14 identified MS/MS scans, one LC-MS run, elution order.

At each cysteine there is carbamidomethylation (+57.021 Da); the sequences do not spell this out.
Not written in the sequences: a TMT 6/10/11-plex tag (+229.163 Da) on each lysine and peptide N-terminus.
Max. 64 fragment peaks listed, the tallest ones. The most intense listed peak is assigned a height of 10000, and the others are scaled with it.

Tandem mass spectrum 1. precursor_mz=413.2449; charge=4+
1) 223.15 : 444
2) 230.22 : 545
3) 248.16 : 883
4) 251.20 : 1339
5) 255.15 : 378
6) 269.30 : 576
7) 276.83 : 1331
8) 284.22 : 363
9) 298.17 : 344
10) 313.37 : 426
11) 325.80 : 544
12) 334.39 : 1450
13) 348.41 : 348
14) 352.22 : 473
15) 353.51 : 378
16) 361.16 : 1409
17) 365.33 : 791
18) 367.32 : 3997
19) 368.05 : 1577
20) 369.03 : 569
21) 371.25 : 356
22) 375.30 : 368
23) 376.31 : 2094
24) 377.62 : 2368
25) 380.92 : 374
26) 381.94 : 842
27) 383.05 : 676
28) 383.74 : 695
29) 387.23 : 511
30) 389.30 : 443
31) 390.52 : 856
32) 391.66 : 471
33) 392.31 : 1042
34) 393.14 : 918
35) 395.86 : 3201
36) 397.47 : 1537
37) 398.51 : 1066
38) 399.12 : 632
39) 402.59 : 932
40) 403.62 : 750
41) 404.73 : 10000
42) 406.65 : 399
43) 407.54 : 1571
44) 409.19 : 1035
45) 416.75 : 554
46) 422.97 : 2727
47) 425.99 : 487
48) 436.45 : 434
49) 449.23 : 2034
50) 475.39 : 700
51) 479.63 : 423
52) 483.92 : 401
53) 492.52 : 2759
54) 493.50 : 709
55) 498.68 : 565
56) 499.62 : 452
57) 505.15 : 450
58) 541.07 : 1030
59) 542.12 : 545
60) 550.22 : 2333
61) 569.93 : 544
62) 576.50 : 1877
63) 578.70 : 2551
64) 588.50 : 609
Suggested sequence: HQGDSYKK (prob. 95%)
Identified fragments: y4++ 492.52, y6++ 578.70, b5++ 377.62, y5++ 550.22, y1 376.31, b4++ 334.39, b3++ 276.83, b2++ 248.16

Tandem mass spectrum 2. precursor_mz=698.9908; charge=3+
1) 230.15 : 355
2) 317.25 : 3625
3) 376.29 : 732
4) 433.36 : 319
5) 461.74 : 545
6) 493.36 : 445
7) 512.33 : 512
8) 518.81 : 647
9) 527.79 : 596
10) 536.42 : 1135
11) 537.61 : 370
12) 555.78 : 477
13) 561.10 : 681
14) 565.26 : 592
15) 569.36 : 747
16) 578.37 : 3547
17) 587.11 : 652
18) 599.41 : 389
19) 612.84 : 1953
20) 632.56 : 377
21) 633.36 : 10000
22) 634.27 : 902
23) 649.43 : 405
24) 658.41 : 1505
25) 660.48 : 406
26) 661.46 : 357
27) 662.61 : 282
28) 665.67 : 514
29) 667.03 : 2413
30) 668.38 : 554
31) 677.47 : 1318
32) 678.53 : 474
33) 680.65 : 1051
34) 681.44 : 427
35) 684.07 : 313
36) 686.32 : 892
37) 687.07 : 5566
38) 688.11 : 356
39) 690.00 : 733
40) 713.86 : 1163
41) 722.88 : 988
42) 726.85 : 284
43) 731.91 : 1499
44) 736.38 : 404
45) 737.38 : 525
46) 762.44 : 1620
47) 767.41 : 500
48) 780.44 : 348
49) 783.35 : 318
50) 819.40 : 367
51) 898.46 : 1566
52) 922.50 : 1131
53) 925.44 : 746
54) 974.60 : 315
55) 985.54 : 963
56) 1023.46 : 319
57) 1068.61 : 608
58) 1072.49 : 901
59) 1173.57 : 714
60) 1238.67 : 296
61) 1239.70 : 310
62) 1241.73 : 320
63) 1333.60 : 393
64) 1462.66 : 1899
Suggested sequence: YESASMSSTCEPCK (prob. 99%)
Identified fragments: y3 633.36, y3++ 317.25, b9-H2O++ 578.37, b11 1462.66, y4 762.44, b6 898.46, b10-H2O++ 658.41, b11++ 731.91, y2 536.42, y5 922.50, b11-H2O++ 722.88, b7 985.54, y3 13C 634.27, b8 1072.49, y1 376.29, b9 1173.57, b8-H2O++ 527.79, y5++ 461.74, y6++ 512.33, b5 767.41, y7++ 555.78, b7++ 493.36, b10 1333.60, y8++ 599.41, y2 13C 537.61, b12++ 780.44, y6 1023.46

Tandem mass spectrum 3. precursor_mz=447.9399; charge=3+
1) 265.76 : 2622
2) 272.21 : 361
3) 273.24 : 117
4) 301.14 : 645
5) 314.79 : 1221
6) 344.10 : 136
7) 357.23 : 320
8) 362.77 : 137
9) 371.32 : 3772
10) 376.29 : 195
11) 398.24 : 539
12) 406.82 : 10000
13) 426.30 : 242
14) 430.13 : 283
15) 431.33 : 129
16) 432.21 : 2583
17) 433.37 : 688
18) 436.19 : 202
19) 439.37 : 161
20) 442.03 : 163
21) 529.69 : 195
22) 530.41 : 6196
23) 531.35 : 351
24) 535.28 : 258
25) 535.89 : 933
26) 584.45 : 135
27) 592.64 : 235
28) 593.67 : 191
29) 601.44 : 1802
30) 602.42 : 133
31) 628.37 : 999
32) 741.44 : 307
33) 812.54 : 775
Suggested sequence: FNHLAPGK (prob. 99%)
Identified fragments: b5++ 406.82, y3 530.41, b4++ 371.32, y3++ 265.76, y4 601.44, b3++ 314.79, b3 628.37, b5 812.54, y4++ 301.14, y3 13C 531.35, b4 741.44, y6++ 426.30, y4 13C 602.42

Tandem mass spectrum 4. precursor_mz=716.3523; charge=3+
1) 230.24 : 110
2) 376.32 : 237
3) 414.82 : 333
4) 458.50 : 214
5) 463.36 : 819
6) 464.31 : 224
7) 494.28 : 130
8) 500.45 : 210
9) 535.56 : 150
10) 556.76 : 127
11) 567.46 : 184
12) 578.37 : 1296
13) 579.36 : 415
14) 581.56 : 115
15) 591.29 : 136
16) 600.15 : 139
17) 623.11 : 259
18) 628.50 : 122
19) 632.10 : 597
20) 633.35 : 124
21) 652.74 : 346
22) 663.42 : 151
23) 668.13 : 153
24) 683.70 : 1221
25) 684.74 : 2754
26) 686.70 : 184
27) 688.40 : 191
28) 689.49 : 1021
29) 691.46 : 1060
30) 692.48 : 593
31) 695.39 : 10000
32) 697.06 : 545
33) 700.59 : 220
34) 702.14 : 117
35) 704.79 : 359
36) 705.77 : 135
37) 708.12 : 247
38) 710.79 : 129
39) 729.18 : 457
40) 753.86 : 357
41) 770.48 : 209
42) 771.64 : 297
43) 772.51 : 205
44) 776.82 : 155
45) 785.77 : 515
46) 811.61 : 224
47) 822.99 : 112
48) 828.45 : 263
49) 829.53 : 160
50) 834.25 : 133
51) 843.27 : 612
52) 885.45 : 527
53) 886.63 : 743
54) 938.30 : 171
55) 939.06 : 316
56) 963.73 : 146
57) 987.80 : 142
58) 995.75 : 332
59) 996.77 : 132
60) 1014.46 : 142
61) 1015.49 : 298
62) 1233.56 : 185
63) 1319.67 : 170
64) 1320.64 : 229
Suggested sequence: TFYEDEM(+15.99)ASHLDSK (prob. 99%)
Identified fragments: y3 578.37, y4 691.46, y10++ 689.49, y2 463.36, b13++ 886.63, y9++ 632.10, y4 13C 692.48, b5 885.45, y3 13C 579.36, y11++ 753.86, y5++ 414.82, y5 828.45, y1 376.32, y2 13C 464.31, y6++ 458.50, b4 770.48, y5 13C 829.53

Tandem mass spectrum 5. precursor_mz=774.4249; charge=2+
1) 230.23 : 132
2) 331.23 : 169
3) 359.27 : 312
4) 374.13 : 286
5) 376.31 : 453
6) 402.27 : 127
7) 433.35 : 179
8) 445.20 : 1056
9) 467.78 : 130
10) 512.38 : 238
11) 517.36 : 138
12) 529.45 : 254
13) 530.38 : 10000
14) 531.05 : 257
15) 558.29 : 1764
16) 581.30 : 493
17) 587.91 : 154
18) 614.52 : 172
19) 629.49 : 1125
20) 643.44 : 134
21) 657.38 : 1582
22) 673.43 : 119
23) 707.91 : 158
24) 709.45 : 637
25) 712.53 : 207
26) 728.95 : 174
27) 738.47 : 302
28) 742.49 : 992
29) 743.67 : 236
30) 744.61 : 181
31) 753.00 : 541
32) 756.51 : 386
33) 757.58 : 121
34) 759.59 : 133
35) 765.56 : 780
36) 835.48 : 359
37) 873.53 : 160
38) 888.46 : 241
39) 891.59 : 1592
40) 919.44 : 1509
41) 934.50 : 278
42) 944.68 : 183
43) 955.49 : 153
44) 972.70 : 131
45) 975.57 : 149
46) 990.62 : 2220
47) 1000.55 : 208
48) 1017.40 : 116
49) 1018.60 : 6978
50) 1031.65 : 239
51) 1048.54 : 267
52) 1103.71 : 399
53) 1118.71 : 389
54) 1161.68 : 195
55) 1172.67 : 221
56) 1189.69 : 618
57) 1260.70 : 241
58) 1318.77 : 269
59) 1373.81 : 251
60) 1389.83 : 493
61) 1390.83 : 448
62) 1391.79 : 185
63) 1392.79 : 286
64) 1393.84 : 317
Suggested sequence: EASSCAVNLVLR (prob. 90%)
Identified fragments: precursor-H2O++ 765.56, y11 1189.69, y10 1118.71, b6 835.48, b1 359.27, b7 934.50, b8 1048.54, b11 1373.81, b10 1260.70, y11-NH3 1172.67, b9 1161.68

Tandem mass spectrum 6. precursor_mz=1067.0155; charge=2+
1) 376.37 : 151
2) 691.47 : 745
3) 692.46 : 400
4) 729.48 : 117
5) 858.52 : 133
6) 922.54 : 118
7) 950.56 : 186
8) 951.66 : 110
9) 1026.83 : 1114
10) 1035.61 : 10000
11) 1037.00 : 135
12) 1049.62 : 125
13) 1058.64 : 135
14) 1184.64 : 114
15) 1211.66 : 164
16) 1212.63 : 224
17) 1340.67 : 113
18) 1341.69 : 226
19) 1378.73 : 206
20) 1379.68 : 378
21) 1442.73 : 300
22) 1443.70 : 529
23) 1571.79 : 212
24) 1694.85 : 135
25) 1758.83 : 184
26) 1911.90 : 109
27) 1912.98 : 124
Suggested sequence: SM(+15.99)VTEEFNGSDWEK (prob. 90%)
Identified fragments: y3 691.47, y3 13C 692.46, b11 1442.73, a9 1212.63, y6 950.56, y1 376.37, b6 922.54, y6 13C 951.66

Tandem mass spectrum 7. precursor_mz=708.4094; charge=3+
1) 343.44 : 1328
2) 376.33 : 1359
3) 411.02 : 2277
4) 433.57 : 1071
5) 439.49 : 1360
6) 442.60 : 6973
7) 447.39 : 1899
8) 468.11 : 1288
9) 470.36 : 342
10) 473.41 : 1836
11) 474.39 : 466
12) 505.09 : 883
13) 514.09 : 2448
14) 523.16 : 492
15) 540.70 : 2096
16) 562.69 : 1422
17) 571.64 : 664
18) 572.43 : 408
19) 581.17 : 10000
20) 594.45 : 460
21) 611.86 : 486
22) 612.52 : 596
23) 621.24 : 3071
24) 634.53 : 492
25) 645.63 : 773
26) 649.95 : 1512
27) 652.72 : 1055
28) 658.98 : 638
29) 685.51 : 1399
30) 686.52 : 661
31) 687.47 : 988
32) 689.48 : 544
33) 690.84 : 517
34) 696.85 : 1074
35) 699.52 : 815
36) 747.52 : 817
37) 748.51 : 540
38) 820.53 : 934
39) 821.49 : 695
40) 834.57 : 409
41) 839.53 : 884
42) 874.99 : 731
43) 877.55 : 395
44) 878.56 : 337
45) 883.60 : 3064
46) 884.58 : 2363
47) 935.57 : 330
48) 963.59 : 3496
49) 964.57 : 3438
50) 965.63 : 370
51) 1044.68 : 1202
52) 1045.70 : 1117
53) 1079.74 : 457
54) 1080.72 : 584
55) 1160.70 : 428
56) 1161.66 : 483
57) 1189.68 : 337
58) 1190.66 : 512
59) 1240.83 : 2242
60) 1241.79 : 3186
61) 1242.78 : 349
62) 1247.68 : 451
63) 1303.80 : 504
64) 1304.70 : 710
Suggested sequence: AQLSVQTSPVPTPDPK (prob. 90%)
Identified fragments: y6++ 442.60, b10++ 621.24, y6 883.60, b8-H2O++ 514.09, b10 1240.83, y8++ 540.70, y2 473.41, b9-H2O++ 562.69, y4 685.51, y1 376.33, y4++ 343.44, b8 1044.68, b9++ 571.64, y4 13C 686.52, y11-H2O++ 689.48, y10++ 634.53, y2 13C 474.39, y8 1079.74

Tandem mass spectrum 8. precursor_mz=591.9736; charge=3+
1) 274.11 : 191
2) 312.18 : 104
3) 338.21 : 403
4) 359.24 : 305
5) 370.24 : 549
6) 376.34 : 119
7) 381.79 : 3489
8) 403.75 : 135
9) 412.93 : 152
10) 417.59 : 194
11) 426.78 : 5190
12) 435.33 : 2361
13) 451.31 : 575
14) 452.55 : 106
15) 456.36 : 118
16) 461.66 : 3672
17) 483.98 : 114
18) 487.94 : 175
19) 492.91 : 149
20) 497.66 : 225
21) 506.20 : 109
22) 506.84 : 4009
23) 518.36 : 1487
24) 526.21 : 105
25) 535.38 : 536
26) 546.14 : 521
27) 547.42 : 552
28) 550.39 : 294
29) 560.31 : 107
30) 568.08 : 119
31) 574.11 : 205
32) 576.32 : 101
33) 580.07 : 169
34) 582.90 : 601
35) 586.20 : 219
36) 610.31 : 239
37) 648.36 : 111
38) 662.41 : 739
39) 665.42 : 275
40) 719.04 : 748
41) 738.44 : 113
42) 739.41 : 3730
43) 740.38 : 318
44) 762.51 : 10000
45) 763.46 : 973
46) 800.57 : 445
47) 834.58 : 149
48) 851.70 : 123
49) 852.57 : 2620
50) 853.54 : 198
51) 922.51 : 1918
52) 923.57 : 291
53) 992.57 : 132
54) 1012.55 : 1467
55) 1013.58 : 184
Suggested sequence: EPPGELCPDVLYR (prob. 99%)
Identified fragments: y6 762.51, b6++ 426.78, b7++ 506.84, b5 739.41, y7++ 461.66, y6++ 381.79, b6 852.57, y7 922.51, y8++ 518.36, b7 1012.55, y6 13C 763.46, b11++ 719.04, b10++ 662.41, y9++ 582.90, y3 451.31, b3-H2O 535.38, b12++ 800.57, y2 338.21, b5 13C 740.38, b1 359.24, y4 550.39, y7 13C 923.57, y5 665.42, b4 610.31, precursor-H2O+++ 586.20, b6 13C 853.54, b7 13C 1013.58

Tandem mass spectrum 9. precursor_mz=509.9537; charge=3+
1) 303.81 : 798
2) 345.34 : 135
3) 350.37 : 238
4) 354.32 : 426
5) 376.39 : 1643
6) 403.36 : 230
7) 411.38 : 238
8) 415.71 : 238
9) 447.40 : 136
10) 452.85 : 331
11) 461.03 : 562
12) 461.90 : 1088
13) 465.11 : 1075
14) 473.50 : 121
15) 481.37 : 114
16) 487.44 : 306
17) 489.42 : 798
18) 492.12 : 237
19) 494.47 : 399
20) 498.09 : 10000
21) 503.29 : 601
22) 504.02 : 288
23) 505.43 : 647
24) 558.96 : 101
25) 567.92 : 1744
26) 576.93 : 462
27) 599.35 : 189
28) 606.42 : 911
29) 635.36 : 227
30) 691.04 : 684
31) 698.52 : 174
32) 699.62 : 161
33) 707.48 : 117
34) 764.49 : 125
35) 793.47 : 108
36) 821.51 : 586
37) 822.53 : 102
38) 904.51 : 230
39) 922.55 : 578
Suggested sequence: LYEWTTEK (prob. 99%)
Identified fragments: b7-H2O++ 567.92, y1 376.39, b5++ 461.90, y3 606.42, y3++ 303.81, y2 505.43, b4 821.51, b5 922.55, b7++ 576.93, y4++ 354.32, b5-H2O++ 452.85, y2-H2O 487.44, b4++ 411.38, b5-H2O 904.51, b3 635.36, y4 707.48, b4 13C 822.53

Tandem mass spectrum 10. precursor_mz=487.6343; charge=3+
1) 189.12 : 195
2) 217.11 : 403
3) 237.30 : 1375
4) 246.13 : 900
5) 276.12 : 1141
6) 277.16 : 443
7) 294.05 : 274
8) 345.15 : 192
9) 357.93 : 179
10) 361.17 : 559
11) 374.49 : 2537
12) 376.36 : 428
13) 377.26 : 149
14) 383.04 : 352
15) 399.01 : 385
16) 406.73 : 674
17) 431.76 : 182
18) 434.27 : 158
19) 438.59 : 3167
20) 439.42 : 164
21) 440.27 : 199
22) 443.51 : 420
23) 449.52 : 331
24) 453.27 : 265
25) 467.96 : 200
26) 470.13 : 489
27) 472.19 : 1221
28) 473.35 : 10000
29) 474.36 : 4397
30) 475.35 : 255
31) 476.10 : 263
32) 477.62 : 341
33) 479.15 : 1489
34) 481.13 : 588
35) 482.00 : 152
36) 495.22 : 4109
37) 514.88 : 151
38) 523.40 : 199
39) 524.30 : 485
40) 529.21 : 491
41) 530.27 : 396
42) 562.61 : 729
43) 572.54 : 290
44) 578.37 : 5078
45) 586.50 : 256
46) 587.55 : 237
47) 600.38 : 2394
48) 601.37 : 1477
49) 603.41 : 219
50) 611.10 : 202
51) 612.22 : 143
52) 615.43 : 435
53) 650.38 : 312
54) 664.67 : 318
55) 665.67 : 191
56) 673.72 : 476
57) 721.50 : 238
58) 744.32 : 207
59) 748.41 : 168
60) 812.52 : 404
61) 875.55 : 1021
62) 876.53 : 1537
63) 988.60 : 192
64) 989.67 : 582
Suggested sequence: MLLSSNIPK (prob. 90%)
Identified fragments: y2 473.35, b7++ 495.22, b6++ 438.59, y2++ 237.30, b6 875.55, b1 361.17, y1 376.36, y3 586.50, b7 988.60, y1 13C 377.26

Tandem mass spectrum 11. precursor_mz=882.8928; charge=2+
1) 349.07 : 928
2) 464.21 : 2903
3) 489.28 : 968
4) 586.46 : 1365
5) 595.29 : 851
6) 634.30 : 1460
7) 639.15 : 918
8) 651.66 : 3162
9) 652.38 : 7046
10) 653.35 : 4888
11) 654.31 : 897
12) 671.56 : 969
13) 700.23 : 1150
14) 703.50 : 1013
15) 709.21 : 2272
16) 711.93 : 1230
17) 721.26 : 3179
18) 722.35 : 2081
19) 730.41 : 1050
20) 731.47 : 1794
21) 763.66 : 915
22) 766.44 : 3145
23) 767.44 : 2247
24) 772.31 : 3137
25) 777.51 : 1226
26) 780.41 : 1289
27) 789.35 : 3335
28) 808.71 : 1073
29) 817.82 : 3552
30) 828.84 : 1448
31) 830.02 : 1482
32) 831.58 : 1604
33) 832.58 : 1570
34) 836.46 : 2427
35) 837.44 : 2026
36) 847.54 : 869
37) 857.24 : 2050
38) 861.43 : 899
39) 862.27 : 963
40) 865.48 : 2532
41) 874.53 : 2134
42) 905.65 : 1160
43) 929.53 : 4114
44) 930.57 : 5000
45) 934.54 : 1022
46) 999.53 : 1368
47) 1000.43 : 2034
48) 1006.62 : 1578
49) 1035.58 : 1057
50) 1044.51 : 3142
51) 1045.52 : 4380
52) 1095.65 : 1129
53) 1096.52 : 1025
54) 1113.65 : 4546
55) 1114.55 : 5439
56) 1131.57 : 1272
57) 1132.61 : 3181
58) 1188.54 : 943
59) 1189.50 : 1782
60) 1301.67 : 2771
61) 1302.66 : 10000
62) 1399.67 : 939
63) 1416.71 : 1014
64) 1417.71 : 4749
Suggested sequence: CYVNYDSGLDCGI (prob. 99%)
Identified fragments: b3 652.38, b7-NH3 1114.55, y10 1113.65, b5 929.53, y7 721.26, b4 766.44, b6 1044.51, y4 464.21, b9 1301.67, y8 836.46, y6 634.30, y9 999.53, b7 1131.57, b10 1416.71, b8 1188.54, b10-NH3 1399.67, y3 349.07

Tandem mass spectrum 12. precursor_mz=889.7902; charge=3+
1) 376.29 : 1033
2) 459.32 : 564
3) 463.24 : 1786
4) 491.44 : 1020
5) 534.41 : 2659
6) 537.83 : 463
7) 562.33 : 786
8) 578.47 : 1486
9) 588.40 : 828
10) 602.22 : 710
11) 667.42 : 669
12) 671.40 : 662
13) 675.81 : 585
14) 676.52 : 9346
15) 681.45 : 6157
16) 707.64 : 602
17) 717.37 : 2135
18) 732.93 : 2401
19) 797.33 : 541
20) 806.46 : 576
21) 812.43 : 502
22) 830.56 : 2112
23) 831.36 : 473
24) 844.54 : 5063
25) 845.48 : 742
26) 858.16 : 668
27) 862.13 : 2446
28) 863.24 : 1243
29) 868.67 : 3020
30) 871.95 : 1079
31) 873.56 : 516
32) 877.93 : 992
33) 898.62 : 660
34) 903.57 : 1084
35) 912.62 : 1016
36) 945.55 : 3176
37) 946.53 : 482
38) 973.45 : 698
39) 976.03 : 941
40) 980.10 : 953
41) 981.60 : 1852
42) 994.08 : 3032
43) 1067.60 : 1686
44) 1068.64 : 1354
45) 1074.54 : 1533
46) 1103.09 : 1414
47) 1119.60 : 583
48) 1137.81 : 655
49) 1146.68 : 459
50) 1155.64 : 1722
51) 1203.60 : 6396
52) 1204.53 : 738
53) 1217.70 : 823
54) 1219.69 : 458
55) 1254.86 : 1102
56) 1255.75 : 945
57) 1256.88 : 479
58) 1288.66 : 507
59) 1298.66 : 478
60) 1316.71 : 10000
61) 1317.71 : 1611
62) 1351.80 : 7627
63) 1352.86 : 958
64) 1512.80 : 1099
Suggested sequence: SAAEELDEEIPVSSHYFASK (prob. 99%)
Identified fragments: b10 1316.71, y10++ 676.52, y10 1351.80, b9 1203.60, y4 681.45, y5 844.54, b7 945.55, b16++ 994.08, y3 534.41, y13++ 862.13, y11++ 732.93, b5 717.37, b6 830.56, y6 981.60, y2 463.24, y8 1155.64, b17++ 1067.60, b10 13C 1317.71, b8 1074.54, y8++ 578.47, b18++ 1103.09, y7 1068.64, y9 1254.86, b12 1512.80, b15-H2O++ 903.57, y1 376.29, y6++ 491.44, b15++ 912.62, y10 13C 1352.86, y9 13C 1255.75, y15++ 976.03, b4 588.40, y5 13C 845.48, b9 13C 1204.53, y10-H2O++ 667.42, b11++ 707.64, b3 459.32, b6-H2O 812.43, b7 13C 946.53, b10-H2O 1298.66, b6 13C 831.36, b8++ 537.83, b19++ 1146.68

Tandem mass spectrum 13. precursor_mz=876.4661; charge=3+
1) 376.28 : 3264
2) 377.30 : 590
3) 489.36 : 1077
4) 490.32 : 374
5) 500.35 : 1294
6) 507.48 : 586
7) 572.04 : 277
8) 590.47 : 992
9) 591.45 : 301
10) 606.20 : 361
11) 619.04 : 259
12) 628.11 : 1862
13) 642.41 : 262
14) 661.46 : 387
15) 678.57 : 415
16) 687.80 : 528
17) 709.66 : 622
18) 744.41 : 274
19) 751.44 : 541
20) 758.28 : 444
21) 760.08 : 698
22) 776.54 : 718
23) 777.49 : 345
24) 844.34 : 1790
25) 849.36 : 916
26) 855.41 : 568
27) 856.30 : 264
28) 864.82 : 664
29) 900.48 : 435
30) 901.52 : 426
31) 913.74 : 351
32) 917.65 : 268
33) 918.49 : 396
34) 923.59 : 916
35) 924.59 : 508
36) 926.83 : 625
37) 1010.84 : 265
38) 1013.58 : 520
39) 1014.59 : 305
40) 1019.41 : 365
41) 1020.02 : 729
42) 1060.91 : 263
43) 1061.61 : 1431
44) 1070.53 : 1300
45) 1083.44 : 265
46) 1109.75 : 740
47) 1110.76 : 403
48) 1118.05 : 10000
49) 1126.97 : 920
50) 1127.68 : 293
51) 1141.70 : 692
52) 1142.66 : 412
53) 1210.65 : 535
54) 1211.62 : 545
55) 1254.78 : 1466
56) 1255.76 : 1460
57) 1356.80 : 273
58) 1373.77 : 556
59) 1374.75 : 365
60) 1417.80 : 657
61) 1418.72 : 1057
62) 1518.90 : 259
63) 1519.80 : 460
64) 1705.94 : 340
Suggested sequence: GNVPSSELQIYTWM(+15.99)DATLK (prob. 99%)
Identified fragments: y1 376.28, b10++ 628.11, b10 1254.78, b10 13C 1255.76, b3 500.35, y2 489.36, y3 590.47, b18++ 1126.97, y6 923.59, y7 1109.75, y5 776.54, b12++ 760.08, b9 1141.70, b11 1417.80, b11++ 709.66, y1 13C 377.30, y9 1373.77, y8 1210.65, b8 1013.58, y6 13C 924.59, b7 900.48, b9 13C 1142.66, y7 13C 1110.76, y4 661.46, y2 13C 490.32, y9 13C 1374.75, y5 13C 777.49, b8 13C 1014.59, y3 13C 591.45, b14-H2O++ 917.65, b12 1518.90, b10-H2O++ 619.04

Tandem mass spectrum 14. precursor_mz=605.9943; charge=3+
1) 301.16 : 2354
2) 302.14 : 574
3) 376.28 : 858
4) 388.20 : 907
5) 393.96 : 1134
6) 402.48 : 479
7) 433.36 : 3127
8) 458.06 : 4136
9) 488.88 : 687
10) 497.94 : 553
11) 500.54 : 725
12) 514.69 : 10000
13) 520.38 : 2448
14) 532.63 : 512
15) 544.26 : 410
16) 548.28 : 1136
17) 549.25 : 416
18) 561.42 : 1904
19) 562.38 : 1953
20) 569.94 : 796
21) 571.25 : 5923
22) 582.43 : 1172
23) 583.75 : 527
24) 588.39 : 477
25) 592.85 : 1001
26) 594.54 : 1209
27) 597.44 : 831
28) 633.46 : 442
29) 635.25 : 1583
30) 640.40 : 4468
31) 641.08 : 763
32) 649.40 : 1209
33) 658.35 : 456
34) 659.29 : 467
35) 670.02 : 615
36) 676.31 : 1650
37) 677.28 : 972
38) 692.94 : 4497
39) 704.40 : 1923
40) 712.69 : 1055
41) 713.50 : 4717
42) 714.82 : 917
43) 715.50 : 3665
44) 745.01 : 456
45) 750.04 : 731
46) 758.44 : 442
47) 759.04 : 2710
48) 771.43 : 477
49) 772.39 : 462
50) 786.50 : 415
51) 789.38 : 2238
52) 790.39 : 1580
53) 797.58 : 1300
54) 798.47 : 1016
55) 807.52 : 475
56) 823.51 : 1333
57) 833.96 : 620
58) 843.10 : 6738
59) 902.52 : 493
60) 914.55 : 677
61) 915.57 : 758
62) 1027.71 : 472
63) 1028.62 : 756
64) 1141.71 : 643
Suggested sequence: LFAPQQILQCSPAN (prob. 90%)
Identified fragments: b7++ 514.69, b8++ 571.25, b4-H2O 640.40, y3 301.16, y7 789.38, b3 561.42, y6 676.31, b9++ 635.25, y5 548.28, b5++ 393.96, b10++ 714.82, y4 388.20, b6 914.55, y8 902.52, b7 1027.71, y6-NH3 659.29, y5 13C 549.25, b5 786.50

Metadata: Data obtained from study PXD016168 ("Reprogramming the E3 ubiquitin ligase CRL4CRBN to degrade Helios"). Taxon: Homo sapiens. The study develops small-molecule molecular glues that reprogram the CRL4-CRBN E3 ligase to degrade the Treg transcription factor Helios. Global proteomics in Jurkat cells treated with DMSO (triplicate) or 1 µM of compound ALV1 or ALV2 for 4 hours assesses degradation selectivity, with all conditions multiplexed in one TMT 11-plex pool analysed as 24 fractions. Sample conditions: run type: fraction series; strain: Jurkat; material: cells; health: T-cell acute lymphoblastic leukemia cell line; time: 4 hours; tmt channels: vehicle (DMSO) x3, ALV1 1 µM, ALV2 1 µM; fraction: 15. The digesting enzyme was trypsin. The instrument in this experiment was Orbitrap Fusion Lumos; ions were fragmented by CID. Expect fragment mass errors of up to 0.5 m/z.